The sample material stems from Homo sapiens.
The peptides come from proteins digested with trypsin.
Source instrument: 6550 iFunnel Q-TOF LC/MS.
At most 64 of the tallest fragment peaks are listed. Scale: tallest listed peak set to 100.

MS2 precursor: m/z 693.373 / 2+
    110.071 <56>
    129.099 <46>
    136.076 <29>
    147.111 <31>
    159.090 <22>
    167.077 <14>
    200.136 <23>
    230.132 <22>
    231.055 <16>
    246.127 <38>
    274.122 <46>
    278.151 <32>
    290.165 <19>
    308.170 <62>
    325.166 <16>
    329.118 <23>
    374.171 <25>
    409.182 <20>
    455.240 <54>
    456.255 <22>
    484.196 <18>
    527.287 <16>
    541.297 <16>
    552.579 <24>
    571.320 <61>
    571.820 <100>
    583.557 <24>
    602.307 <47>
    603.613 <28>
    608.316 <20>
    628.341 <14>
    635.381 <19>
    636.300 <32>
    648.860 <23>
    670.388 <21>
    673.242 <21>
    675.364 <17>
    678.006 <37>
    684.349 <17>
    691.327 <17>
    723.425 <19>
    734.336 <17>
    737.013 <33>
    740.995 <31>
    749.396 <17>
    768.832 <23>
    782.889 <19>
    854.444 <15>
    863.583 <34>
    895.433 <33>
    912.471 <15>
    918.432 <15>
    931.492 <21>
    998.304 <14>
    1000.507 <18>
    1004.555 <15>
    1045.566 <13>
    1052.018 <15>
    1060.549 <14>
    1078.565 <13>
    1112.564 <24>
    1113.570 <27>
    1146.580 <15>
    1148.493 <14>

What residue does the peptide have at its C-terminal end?
The residue is lysine (K).

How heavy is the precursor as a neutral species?
Applying (m/z − 1.00728) × 2 yields 1384.731 Da.

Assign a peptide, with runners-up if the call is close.
#1 GLHFFNPVPVMK 0.99

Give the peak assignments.
308.170 = b3, 110.071 = immonium H, 455.240 = b4, 602.307 = b5, 895.433 = b8-17, 278.151 = y2, 147.111 = y1, 931.492 = y8, 670.388 = y6, 608.316 = y10^2, 409.182 = int FFN, 912.471 = b8, 1078.565 = y9